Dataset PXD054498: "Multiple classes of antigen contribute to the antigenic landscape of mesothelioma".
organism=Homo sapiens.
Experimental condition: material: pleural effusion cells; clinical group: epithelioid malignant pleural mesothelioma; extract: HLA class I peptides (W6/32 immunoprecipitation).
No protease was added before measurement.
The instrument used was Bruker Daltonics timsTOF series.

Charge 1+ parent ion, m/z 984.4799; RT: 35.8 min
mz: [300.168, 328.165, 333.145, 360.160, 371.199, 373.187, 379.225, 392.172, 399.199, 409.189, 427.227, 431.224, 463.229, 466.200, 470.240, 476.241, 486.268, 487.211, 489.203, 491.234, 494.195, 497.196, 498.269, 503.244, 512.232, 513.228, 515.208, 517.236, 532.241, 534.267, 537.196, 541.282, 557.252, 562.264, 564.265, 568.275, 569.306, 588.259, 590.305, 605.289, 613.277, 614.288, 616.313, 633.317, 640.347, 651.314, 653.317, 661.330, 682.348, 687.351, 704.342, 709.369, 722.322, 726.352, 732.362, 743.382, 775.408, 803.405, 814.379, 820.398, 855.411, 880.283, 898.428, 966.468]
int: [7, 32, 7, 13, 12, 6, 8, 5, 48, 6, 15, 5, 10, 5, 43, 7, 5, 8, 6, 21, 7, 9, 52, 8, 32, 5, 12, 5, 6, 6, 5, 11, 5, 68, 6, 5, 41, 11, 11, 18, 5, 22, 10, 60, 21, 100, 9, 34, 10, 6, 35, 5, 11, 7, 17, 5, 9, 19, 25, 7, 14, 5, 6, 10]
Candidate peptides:
1) VAYPMVAAY, probability 0.99
Mods: none; Molecular formula: C47H69N9O12S; Monoisotopic mass: 983.4786 Da; Precursor error: -6.1 ppm; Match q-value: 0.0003; From protein: 11-beta-hydroxysteroid dehydrogenase 1 (HSD11B1, P28845); Position in protein: 175-183; Taxon: Homo sapiens; Order not fixed by the main ion series: V1-A2
Peak annotations: 328.165 int PMV | 373.187 int MVAA | 399.199 int PMVA | 431.224 b4 | 470.240 int PMVAA | 491.234 int YPMV | 534.267 a5 | 562.264 b5 | 651.314 y6 | 661.330 b6 | 732.362 b7 | 775.408 a8 | 803.405 b8 | 814.379 y7 | 966.468 p-H2O